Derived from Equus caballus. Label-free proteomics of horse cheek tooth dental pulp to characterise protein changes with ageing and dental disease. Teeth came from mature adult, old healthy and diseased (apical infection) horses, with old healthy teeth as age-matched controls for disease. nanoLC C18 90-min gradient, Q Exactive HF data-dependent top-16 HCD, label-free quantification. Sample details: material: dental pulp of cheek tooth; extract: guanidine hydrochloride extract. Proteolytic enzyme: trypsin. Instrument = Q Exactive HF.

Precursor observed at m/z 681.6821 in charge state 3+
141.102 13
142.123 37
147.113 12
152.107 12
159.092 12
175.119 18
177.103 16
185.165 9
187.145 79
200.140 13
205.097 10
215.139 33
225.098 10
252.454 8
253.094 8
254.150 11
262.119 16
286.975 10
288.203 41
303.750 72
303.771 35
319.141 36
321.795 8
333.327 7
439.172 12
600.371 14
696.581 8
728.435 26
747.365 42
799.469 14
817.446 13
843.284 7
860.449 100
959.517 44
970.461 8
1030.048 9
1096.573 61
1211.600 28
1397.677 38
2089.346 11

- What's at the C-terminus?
  The residue is arginine (R).

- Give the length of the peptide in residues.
  The peptide has 17 residues.

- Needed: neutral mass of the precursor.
  Using (m/z − 1.00728) × 3, the mass is 2042.024 Da.

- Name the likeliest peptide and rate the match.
  LTGFNIWDHVLSNEEIR, probability 99%

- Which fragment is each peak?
  y1 175.119; y2 288.203; y6 747.365; y7 860.449; y8 959.517; y9 1096.573; y10 1211.600; y11 1397.677; b2 215.139; b3-H2O 254.150; a2 187.145; int(GF-CO) 177.103; int(GF) 205.097; int(DH-CO) 225.098; int(DH) 253.094; int(FN) 262.119; int(GFN) 319.141; int(WDH) 439.172; immonium W 159.092

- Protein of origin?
  Pentraxin-related protein PTX3 (PTX3, A0A3Q2LN10), residues 343 to 359.

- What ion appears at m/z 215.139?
  m/z 215.139 is assigned as b2, that is, the first 2 residues (LT), charge 1+.

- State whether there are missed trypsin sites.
  Count: 0.

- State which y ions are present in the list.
  y1, y2, y6, y7, y8, y9, y10 and y11.